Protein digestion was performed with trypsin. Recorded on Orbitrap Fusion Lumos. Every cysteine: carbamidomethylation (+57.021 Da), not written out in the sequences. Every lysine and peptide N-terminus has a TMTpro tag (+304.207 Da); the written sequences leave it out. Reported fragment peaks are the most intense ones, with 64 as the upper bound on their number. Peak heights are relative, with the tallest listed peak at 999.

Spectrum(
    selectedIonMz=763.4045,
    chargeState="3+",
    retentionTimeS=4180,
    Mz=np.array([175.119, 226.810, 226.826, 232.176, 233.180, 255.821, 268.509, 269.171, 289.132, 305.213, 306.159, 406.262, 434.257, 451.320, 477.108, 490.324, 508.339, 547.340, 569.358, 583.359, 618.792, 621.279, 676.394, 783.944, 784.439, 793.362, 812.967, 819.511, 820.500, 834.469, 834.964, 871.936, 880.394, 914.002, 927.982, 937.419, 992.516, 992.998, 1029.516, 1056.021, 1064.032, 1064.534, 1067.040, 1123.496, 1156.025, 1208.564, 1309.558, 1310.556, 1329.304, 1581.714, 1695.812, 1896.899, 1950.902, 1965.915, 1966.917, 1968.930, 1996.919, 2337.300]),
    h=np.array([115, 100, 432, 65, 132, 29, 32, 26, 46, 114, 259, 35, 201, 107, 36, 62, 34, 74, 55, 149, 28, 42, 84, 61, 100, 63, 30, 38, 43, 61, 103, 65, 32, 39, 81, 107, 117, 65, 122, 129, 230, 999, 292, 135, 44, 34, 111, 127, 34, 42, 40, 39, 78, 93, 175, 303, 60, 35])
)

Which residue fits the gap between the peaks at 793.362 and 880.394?
Between the peaks lies a gap of 87.032, matching serine (S), for which the residue mass is 87.032.

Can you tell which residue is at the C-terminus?
Arginine, symbol R.

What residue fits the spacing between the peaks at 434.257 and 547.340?
The gap equals 113.083 and corresponds to leucine or isoleucine (L/I), which has a residue mass of 113.084.

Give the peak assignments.
175.12 y1 +R, 306.16 y2 +M, 621.28 y4 +WE, 793.36 y6 +AT, 880.39 y7 +S, 937.42 y8 +G, 1123.50 y9 +W, 1309.56 y11 +GE, 927.98 y13²⁺ +IK, 434.26 b1 +E, 547.34 b2 +I, 490.32 b3²⁺ +K, 583.36 b5²⁺ +GE, 676.39 b6²⁺ +W, 783.94 b9²⁺ +GSA, 834.47 b10²⁺ +T, 289.13 y2-NH3, 406.26 a1, 305.21 tag ion, 784.44 b9²⁺ 13C, 834.96 b10²⁺ 13C, 1310.56 y11 13C

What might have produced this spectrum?
EIKGEWGSATWEMR
Confidence in the match: confident
Other possibilities: none close

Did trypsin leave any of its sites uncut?
Missed after K3; count 1.

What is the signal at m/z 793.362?
The peak at m/z 793.362 belongs to y6, i.e. the last 6 residues (ATWEMR), charge 1+.